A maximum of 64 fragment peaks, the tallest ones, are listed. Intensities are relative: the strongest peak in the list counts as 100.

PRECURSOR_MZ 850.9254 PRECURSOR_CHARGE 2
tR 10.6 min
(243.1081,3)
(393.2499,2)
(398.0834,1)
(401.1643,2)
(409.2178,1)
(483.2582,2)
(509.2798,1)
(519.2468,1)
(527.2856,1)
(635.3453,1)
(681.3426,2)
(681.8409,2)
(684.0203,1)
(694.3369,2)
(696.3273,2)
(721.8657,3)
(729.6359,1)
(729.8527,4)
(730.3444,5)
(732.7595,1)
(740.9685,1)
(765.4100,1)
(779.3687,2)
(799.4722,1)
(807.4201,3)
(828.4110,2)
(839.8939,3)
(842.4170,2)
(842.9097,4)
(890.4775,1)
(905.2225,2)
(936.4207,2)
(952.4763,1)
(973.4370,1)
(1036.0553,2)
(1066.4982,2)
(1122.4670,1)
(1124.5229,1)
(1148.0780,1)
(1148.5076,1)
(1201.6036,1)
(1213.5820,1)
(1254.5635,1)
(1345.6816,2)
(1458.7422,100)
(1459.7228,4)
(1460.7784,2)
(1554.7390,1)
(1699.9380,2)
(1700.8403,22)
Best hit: [+57.0215]-GQPPVVDGELYNEVK
Assignment confidence: 40%
Could also be: other (60%)
Neutral mass: 1699.836 Da
Peaks accounted for: y6 at 765.4100, y9 at 1066.4982, y12++ at 681.3426, y13 at 1458.7422, b2 at 243.1081, b6 at 635.3453, b14 at 1554.7390, b5-NH3 at 519.2468, parent-NH3++ at 842.4170, parent at 1700.8403, internal-PPVV at 393.2499, internal-VDGE at 401.1643, y12++ 13C at 681.8409

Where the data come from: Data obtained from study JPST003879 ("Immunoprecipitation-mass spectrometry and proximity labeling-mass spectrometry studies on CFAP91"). The sample comes from Mus musculus. Recorded for this sample: method: nanoLC-MS/MS, timsTOF Pro. Digestion was done with trypsin.